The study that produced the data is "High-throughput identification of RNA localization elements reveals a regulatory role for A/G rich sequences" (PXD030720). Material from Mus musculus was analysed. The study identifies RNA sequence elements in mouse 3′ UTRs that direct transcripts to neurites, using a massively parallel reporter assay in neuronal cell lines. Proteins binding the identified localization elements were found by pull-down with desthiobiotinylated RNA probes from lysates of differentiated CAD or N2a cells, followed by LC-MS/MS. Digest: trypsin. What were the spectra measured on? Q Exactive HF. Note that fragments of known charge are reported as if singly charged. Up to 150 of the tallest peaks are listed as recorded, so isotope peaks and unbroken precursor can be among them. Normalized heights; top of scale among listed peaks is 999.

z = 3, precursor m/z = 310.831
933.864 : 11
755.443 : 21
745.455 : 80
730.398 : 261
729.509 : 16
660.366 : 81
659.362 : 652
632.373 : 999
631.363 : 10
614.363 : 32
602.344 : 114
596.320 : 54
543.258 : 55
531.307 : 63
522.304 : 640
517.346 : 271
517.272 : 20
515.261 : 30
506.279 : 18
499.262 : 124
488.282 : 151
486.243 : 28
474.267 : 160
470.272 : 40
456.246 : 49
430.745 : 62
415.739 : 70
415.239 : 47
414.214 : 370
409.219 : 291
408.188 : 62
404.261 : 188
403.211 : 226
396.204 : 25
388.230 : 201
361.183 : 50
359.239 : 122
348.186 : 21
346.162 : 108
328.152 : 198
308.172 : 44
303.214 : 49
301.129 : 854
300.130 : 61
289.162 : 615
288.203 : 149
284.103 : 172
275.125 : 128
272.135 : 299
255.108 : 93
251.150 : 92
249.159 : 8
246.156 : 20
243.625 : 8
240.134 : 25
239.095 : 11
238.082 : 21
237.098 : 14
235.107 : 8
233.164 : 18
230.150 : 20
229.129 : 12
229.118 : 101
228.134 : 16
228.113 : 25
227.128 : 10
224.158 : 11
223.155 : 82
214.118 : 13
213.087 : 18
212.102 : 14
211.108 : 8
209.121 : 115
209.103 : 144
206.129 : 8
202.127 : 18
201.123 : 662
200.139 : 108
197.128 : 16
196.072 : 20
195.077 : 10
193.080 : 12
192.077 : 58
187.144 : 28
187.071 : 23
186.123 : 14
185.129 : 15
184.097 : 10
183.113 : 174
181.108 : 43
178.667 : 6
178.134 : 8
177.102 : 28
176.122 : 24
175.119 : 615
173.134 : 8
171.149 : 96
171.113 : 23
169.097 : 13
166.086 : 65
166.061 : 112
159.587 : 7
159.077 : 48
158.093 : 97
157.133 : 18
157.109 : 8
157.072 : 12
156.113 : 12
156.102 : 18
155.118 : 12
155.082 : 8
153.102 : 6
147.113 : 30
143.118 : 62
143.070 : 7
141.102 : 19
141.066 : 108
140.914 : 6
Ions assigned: b2 = 301.13, y1 = 175.12, y2 = 289.16, b3 = 414.21, b4(2+) = 272.14, y3 = 388.23, y4-H2O = 499.26, y1-NH3 = 158.09, b4 = 543.26, int(IEVN) = 456.25, a4 = 515.26, b3-H2O = 396.20, y1 isotope = 176.12, y4 = 517.27, y1-H2O = 157.11
Candidate sequences:
1. YHIEVNR (prob. 0.98)
PTMs: none | Elemental formula: C41H63N13O12 | Calculated monoisotopic mass: 929.4719 Da | Bond coverage: 5 of 6